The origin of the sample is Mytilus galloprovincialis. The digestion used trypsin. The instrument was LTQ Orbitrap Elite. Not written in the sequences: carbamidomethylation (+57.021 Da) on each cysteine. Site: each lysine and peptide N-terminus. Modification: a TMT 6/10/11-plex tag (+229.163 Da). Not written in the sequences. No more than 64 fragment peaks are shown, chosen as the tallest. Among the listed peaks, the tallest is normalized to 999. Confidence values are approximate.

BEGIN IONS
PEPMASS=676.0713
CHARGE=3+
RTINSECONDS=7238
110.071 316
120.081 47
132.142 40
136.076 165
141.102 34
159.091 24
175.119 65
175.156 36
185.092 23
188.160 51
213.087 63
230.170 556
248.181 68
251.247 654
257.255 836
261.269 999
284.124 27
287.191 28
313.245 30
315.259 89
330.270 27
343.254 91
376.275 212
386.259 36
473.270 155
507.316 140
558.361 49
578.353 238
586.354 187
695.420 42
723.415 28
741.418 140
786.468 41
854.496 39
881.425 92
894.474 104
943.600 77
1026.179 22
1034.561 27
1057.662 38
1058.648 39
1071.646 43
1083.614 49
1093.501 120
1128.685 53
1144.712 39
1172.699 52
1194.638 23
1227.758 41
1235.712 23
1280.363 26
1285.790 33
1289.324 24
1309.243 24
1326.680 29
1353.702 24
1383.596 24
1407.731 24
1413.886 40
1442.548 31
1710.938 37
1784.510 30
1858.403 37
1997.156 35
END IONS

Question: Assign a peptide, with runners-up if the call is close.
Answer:
  IKGADAGTLYAMK (confidence 99%)

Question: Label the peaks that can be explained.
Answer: tag ion = 230.170; y3+ = 578.353; y1+ = 376.275; imm. Y = 136.076; y2+ = 507.316; y4+ = 741.418; b1+ = 343.254; a1+ = 315.259; b5+ = 943.600; b8+ = 1172.699; y8+ = 1083.614; b7+ = 1071.646; y5+ = 854.496; a8+ = 1144.712; b9+ = 1285.790; y11+ = 1326.680

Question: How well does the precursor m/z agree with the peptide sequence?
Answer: The expected m/z is 676.0706, making the error +1.0 ppm.

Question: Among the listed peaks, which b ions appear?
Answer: b1, b5, b7, b8 and b9.